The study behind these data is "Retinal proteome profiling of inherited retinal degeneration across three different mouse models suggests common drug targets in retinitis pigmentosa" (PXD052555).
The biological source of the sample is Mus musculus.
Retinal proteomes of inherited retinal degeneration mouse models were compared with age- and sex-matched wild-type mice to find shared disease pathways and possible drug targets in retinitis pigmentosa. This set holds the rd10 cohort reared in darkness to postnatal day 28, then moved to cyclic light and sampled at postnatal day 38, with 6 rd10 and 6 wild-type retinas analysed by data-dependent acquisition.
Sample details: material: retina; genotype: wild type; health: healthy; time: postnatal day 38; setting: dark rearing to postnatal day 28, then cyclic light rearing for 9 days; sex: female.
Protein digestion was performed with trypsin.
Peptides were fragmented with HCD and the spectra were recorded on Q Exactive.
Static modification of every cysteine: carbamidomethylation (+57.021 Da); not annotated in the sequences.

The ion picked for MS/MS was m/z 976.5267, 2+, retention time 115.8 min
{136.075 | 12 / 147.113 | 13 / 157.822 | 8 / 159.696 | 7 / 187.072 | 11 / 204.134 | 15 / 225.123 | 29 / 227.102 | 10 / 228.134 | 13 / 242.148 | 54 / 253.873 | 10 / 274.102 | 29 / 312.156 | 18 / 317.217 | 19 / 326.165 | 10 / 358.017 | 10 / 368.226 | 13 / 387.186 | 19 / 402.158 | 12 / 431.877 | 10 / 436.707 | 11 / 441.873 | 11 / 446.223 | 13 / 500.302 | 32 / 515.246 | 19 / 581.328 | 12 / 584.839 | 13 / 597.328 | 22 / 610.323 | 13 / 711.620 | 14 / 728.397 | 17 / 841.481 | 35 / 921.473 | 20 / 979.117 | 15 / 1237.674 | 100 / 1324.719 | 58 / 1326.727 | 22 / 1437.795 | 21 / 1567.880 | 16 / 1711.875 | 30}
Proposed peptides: {"LQSGELSPEAVLFTYLGK": 0.99}
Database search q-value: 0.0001; Protein's organism: Mus musculus; Neutral mass: 1951.039 Da
Ions assigned:
{136.075 | 12 [Imm-Y] / 147.113 | 13 [y1] / 157.822 | 8 [?] / 159.696 | 7 [?] / 187.072 | 11 [int(GE)] / 204.134 | 15 [y2] / 225.123 | 29 [b2-NH3] / 227.102 | 10 [int(PE)] / 228.134 | 13 [?] / 242.148 | 54 [b2] / 253.873 | 10 [?] / 274.102 | 29 [int(SGE)] / 312.156 | 18 [b3-NH3] / 317.217 | 19 [y3] / 326.165 | 10 [?] / 358.017 | 10 [?] / 368.226 | 13 [?] / 387.186 | 19 [int(SGEL)] / 402.158 | 12 [int(QSGE)] / 431.877 | 10 [?] / 436.707 | 11 [?] / 441.873 | 11 [?] / 446.223 | 13 [?] / 500.302 | 32 [?] / 515.246 | 19 [b5] / 581.328 | 12 [y5] / 584.839 | 13 [?] / 597.328 | 22 [?] / 610.323 | 13 [b6-H2O] / 711.620 | 14 [?] / 728.397 | 17 [y6] / 841.481 | 35 [y7] / 921.473 | 20 [?] / 979.117 | 15 [?] / 1237.674 | 100 [y11] / 1324.719 | 58 [y12] / 1326.727 | 22 [?] / 1437.795 | 21 [y13] / 1567.880 | 16 [?] / 1711.875 | 30 [?]}